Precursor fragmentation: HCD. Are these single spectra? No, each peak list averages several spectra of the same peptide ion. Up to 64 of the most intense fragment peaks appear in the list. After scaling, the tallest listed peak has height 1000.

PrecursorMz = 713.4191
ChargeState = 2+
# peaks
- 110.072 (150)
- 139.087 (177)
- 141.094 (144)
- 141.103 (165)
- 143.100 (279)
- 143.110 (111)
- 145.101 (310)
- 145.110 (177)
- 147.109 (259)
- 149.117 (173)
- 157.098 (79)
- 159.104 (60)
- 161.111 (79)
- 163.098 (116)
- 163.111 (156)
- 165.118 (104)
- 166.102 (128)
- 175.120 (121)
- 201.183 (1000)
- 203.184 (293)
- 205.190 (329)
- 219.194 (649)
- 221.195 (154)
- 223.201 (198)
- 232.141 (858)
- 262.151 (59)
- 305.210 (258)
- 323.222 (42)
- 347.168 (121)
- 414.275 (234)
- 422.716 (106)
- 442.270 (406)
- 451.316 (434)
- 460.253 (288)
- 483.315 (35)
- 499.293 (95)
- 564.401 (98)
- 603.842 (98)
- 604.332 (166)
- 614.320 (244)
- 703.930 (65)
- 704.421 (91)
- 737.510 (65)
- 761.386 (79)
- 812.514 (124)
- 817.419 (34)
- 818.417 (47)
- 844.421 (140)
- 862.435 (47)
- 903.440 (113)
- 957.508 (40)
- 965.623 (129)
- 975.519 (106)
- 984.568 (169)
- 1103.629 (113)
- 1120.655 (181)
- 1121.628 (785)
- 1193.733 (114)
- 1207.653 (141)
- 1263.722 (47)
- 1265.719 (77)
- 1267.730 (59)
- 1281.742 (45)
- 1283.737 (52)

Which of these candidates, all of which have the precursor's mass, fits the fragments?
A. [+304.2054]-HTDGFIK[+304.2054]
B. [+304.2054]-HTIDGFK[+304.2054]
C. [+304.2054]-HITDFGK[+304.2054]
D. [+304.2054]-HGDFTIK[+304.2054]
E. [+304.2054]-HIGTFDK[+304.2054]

Answer: D

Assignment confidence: confident, 99%
Fragment assignments: y1 at 451.316 | y2 at 564.401 | y4 at 812.514 | y6 at 984.568 | b1 at 442.270 | b2 at 499.293 | b3 at 614.320 | b4 at 761.386 | b5 at 862.435 | b6 at 975.519 | b5-H2O at 844.421 | b5-H2O²⁺ at 422.716 | b6-H2O at 957.508 | a1 at 414.275 | imm. H at 110.072 | cleaved tag at 305.210